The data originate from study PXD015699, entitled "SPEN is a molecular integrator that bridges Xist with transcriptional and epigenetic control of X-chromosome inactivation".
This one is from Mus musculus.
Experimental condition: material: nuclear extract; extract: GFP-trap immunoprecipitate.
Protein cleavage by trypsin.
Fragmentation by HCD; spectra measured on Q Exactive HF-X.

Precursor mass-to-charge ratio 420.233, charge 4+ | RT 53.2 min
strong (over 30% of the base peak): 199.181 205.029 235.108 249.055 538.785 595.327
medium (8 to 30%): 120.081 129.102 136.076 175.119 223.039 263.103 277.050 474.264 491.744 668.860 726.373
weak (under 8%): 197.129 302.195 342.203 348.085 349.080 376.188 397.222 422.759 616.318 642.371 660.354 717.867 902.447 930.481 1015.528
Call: LIDFLECGKTNLRR
Confidence in the match: confident
Modifications: none
Chemical formula: C73H124N22O21S
Neutral mass: 1676.903 Da
Ions assigned: y1 175.119, y7^2 422.759, y8^2 474.264, y9^2 538.785, y10^2 595.327, y10^3 397.222, y11^2 668.860, y12^2 726.373, b3 342.203, y5-17 642.371, y11-17^2 660.354, y12-17^2 717.867, a2 199.181, int. DF-28 235.108, int. DF 263.103, int. IDF 376.188, immonium F 120.081